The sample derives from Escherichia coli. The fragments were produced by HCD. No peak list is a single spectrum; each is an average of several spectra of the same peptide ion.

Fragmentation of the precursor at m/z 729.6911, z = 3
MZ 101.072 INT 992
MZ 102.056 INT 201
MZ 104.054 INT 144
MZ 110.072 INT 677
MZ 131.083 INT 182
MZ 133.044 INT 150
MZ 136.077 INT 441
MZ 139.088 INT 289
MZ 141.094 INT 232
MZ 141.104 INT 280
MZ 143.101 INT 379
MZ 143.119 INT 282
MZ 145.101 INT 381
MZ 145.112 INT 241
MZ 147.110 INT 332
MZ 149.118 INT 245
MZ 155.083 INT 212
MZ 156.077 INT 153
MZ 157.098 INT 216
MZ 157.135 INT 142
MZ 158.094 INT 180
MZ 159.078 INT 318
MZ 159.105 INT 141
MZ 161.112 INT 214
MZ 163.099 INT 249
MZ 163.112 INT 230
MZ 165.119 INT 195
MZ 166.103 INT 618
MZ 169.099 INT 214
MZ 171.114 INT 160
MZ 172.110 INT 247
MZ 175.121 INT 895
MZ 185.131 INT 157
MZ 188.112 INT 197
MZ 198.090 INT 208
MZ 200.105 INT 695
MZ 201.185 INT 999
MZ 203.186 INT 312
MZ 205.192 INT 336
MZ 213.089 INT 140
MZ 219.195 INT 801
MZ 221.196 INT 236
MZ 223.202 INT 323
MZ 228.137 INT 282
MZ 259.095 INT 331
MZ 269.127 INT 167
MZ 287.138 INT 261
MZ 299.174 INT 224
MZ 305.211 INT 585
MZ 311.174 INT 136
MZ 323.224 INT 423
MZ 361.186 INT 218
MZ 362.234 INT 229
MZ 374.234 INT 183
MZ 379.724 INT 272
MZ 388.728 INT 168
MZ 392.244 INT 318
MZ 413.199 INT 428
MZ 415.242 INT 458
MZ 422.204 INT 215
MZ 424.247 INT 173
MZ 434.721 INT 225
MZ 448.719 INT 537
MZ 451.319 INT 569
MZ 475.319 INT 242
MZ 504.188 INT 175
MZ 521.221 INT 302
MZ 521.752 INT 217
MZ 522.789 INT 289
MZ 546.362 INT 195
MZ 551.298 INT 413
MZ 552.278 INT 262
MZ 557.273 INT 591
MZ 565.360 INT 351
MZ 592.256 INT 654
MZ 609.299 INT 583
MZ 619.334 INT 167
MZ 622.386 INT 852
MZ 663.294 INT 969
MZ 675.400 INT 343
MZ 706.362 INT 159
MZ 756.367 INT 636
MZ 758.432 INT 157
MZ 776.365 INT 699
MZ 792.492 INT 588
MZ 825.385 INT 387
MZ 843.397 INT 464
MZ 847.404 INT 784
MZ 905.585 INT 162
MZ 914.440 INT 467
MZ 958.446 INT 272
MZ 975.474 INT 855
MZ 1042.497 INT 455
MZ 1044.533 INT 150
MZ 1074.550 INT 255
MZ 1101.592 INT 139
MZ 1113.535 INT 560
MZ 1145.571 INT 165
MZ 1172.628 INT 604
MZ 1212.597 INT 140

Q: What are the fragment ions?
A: 175.121 [y1 +R]; 361.186 [y3 +GE]; 521.221 [y4 +C[Carbamidomethyl]]; 592.256 [y5 +A]; 663.294 [y6 +A]; 776.365 [y7 +L]; 847.404 [y8 +A]; 975.474 [y9 +Q]; 1074.550 [y10 +V]; 1145.571 [y11 +A]; 392.244 [b1 +[iTRAQ8plex]-S]; 552.278 [b2 +C[Carbamidomethyl]]; 609.299 [b3 +G]; 756.367 [b4 +F]; 843.397 [b5 +S]; 914.440 [b6 +A]; 1042.497 [b7 +Q]; 1113.535 [b8 +A]; 1212.597 [b9 +V]; 158.094 [y1-NH3]; 287.138 [y2-NH3]; 504.188 [y4-NH3]; 958.446 [y9-NH3]; 825.385 [b5-H2O]; 299.174 [int. QAV]; 101.072 [imm Q]; 102.056 [imm E]; 133.044 [imm C(cam)]; 305.211 [cleaved tag]

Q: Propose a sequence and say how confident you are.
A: [iTRAQ8plex]-SC[Carbamidomethyl]GFSAQAVQALAAC[Carbamidomethyl]GER
Probability correct: 99%

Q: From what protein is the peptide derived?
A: Glutaredoxin 4 (grxD, P0AC69), residues 29 to 46.